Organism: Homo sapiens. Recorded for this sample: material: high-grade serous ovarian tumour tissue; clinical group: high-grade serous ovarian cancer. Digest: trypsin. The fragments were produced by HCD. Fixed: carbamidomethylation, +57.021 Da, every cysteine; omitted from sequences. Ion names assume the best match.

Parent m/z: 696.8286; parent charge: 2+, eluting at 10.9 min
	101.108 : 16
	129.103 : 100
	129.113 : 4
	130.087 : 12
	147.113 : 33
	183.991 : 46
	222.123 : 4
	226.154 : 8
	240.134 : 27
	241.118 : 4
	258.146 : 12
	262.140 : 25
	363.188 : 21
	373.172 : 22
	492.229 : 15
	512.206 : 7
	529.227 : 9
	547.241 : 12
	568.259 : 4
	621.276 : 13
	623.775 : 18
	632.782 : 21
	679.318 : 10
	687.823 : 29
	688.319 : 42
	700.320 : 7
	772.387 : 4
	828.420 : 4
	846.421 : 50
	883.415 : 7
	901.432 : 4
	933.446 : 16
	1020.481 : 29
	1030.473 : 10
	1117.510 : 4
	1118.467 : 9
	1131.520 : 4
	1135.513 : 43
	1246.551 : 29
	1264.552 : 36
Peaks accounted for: 101.11 -> a1, 129.10 -> y1-H2O, 130.09 -> y1-NH3, 147.11 -> y1, 226.15 -> int(PK), 240.13 -> b2-H2O, 241.12 -> b2-NH3, 258.15 -> b2, 262.14 -> y2, 363.19 -> y3, 373.17 -> b3, 492.23 -> y4, 529.23 -> b5-H2O, 547.24 -> b5, 568.26 -> y10^2, 621.28 -> y5, 623.78 -> b11^2, 632.78 -> y11^2, 687.82 -> parent-H2O^2, 688.32 -> parent-NH3^2, 700.32 -> int(PKEETD), 772.39 -> b7, 828.42 -> y7-H2O, 846.42 -> y7, 883.42 -> b8-H2O, 901.43 -> b8, 933.45 -> y8, 1020.48 -> y9, 1030.47 -> b9, 1117.51 -> y10-H2O, 1131.52 -> b10, 1135.51 -> y10, 1246.55 -> b11, 1264.55 -> y11
Possible sequences:
1) KEDSSPKEETDK (99%)
Modified residues: none
Calculated mass: 1391.6416 Da
Precursor mass error: +0.7 ppm
Intensity explained: 89%
Bond coverage: 10 of 11
Taxon: Homo sapiens
Residues whose order the peaks leave open: P6-K7